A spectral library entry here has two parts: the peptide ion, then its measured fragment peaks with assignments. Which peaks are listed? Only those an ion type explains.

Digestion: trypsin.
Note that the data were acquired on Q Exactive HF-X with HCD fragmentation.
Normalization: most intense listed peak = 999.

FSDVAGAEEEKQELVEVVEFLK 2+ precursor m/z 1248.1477
120.082 : 340 <F immonium>
129.104 : 290 <y1-H2O>
147.115 : 378 <y1>
260.200 : 516 <y2>
350.139 : 593 <b3>
407.270 : 939 <y3>
449.208 : 297 <b4>
520.247 : 317 <b5>
536.315 : 999 <y4>
635.384 : 765 <y5>
648.309 : 281 <b7>
734.454 : 415 <y6>
777.351 : 237 <b8>
816.903 : 218 <b15++>
863.501 : 663 <y7>
881.422 : 645 <b16++>
930.955 : 421 <b17++>
980.497 : 275 <b18++>
988.526 : 660 <y17++>
1024.044 : 624 <y18++>
1035.446 : 245 <b10>
1045.014 : 245 <b19++>
1073.583 : 569 <y19++>
1204.698 : 369 <y10>
1239.140 : 499 <precursor-H2O++>
1291.596 : 230 <b12>
1332.760 : 466 <y11>
1420.638 : 249 <b13>
1460.862 : 346 <y12>
1589.895 : 343 <y13>
1632.785 : 315 <b15>
How sure: 0.99

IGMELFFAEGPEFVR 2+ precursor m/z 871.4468
104.055 : 284 <M immonium>
120.083 : 73 <F immonium>
161.076 : 66 <GM-CO internal>
171.115 : 94 <b2>
175.121 : 218 <y1>
189.072 : 155 <GM internal>
215.142 : 63 <EL-CO internal>
243.137 : 92 <EL internal>
261.094 : 156 <ME internal>
261.163 : 74 <LF internal>
274.192 : 62 <y2>
302.158 : 116 <b3>
318.116 : 301 <GME internal>
374.179 : 122 <MEL internal>
403.206 : 113 <a4>
421.263 : 87 <y3>
431.201 : 507 <b4>
516.294 : 132 <a5>
544.288 : 113 <b5>
647.357 : 217 <y5>
704.381 : 699 <y6>
833.425 : 440 <y7>
904.464 : 703 <y8>
1051.534 : 999 <y9>
1198.605 : 772 <y10>
1311.690 : 242 <y11>
1440.730 : 84 <y12>
How sure: 0.99